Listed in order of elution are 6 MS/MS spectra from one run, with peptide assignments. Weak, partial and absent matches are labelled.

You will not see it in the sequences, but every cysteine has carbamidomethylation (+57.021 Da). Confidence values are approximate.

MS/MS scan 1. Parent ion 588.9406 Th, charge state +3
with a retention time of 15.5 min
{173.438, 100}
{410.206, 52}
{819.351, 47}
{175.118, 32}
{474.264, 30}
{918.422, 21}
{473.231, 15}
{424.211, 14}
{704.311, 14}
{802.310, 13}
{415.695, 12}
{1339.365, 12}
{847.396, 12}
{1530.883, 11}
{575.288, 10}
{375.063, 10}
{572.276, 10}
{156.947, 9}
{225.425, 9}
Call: M[+15.9949]KKDDNVVDEENQGK
Estimated probability: 90%
Marked peaks:
- 819.35: y7
- 918.42: y8
- 424.21: b7^2
- 704.31: y6
- 802.31: y7-17
- 415.70: b7-17^2
- 847.40: b7
- 575.29: y5

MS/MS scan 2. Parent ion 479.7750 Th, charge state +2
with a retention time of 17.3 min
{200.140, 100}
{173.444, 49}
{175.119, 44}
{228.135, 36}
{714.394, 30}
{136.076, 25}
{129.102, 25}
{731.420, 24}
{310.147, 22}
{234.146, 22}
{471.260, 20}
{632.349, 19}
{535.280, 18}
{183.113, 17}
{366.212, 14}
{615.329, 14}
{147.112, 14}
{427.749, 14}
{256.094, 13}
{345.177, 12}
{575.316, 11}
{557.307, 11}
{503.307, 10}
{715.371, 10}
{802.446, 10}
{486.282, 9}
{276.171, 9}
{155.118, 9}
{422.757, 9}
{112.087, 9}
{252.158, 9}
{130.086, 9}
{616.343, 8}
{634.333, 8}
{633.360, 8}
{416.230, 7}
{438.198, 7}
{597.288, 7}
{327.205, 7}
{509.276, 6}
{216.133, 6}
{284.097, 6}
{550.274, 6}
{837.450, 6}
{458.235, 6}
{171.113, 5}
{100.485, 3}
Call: NIVETARR
Estimated probability: 85%
Marked peaks:
- 200.14: a2
- 175.12: y1
- 228.14: b2
- 714.39: y6-17
- 731.42: y6
- 471.26: parent-17^2
- 632.35: y5
- 366.21: y6^2
- 615.33: y5-17
- 503.31: y4
- 486.28: y4-17
- 422.76: y7^2
- 112.09: R-17 immonium
- 252.16: y4^2
- 327.21: b3
- 458.24: int ETAR

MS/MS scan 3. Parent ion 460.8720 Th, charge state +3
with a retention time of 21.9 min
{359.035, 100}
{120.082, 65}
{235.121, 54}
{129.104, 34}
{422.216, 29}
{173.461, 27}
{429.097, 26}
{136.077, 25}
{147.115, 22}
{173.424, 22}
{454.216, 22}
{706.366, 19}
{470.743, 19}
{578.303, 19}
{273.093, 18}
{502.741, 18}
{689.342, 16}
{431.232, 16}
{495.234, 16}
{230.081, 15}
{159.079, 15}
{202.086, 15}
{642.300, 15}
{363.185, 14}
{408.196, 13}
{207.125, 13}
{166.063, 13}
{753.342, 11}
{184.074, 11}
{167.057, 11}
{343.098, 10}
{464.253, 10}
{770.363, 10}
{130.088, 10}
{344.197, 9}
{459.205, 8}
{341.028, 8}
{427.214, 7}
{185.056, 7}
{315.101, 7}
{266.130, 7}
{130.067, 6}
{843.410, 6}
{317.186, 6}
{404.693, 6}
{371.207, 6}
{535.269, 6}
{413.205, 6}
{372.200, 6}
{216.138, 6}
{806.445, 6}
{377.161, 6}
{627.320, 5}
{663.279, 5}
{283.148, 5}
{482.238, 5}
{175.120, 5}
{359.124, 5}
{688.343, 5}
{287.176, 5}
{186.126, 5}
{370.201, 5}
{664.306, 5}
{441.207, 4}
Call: NDFPHQFSGGM[+15.9949]K
Estimated probability: 99%
Marked peaks:
- 120.08: F immonium
- 129.10: y1-18
- 422.22: y8-64^2
- 147.12: y1
- 454.22: y8^2
- 706.37: y7-64
- 470.74: y9-64^2
- 578.30: y6-64
- 502.74: y9^2
- 431.23: y5-64
- 495.23: y5
- 230.08: b2
- 202.09: a2
- 642.30: y6
- 363.19: int PHQ
- 408.20: y4
- 770.36: y7
- 130.09: y1-17
- 344.20: y4-64
- 287.18: y3-64

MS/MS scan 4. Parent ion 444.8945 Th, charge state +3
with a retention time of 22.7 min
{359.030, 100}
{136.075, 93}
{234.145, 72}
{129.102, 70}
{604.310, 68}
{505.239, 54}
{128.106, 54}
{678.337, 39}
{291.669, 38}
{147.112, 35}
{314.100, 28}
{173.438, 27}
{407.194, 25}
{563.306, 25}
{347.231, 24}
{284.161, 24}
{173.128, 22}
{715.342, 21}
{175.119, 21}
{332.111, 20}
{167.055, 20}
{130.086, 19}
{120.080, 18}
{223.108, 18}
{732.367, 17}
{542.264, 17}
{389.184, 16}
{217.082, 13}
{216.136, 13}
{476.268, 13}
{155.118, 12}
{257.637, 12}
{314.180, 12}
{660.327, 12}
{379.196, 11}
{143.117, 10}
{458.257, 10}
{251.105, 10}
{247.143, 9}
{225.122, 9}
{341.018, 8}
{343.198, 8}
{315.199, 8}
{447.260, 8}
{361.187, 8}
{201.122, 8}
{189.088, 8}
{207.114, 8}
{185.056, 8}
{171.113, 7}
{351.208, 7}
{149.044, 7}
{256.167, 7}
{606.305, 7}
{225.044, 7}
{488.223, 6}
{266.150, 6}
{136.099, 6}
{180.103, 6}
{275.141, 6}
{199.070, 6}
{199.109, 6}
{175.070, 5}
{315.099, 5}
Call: YKSYIDSEISK
Estimated probability: 99%
Marked peaks:
- 136.08: Y immonium
- 234.15: y2
- 129.10: y1-18
- 678.34: y6
- 147.11: y1
- 314.10: int DSE-18
- 563.31: y5
- 347.23: y3
- 332.11: int DSE
- 130.09: y1-17
- 542.26: b4
- 216.14: y2-18
- 476.27: y4
- 660.33: y6-18
- 379.20: b3
- 458.26: y4-18
- 361.19: b3-18
- 351.21: a3
- 275.14: b2-17

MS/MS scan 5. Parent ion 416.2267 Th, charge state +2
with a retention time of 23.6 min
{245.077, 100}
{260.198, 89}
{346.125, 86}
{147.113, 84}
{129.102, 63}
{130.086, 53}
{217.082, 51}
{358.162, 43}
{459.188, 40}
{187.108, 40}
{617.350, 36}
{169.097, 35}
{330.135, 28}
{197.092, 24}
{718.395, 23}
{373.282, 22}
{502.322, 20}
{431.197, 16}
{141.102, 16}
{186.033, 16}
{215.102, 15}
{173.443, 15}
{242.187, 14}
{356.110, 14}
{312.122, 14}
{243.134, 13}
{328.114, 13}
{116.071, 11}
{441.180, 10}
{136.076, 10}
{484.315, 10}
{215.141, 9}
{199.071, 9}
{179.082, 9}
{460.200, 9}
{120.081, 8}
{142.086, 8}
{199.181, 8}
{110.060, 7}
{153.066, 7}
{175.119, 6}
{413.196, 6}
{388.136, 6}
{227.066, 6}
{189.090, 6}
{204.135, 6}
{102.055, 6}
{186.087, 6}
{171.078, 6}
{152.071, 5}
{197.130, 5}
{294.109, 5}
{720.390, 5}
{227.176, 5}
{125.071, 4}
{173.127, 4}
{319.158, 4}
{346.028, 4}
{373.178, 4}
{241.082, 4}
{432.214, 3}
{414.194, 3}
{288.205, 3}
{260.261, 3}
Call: DVDEIIK
Estimated probability: 80%
Marked peaks:
- 260.20: y2
- 147.11: y1
- 129.10: y1-18
- 130.09: y1-17
- 358.16: int DEI
- 187.11: a2
- 617.35: y5
- 330.14: b3
- 197.09: b2-18
- 373.28: y3
- 502.32: y4
- 215.10: b2
- 242.19: y2-18
- 312.12: b3-18
- 484.32: y4-18
- 102.06: E immonium

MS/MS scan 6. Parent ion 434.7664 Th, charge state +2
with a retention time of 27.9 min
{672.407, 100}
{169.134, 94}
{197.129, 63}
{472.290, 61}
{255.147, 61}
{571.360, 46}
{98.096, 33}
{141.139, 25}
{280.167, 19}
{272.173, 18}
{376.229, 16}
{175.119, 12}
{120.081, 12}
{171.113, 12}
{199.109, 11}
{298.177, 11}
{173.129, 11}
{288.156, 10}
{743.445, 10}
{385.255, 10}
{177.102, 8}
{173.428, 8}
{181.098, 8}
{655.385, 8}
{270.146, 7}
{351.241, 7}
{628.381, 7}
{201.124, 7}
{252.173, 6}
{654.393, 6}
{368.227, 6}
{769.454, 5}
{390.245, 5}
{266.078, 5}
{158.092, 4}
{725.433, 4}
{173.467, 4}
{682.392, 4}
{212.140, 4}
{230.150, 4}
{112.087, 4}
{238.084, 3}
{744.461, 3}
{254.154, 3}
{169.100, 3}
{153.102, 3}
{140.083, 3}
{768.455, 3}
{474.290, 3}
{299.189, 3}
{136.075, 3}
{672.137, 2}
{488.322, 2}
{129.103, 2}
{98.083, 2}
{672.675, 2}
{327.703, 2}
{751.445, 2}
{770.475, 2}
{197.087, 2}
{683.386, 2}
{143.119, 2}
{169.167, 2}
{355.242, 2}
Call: none found

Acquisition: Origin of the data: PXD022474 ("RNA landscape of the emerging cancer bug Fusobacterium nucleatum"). The sample material stems from Fusobacterium nucleatum subsp. nucleatum ATCC 23726. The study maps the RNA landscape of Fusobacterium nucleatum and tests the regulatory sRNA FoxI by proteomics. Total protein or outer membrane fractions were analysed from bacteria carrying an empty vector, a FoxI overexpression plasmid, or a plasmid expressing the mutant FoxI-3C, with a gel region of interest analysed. Proteins alkylated, acetone precipitated and trypsin digested; peptides desalted and analysed by nano LC-MS/MS on an Orbitrap Fusion with PicoView ion source. Conditions of this sample: strain: ATCC 23726. Enzymatic digestion was performed using trypsin. The mass spectrometer used was Orbitrap Fusion, with HCD as the fragmentation method.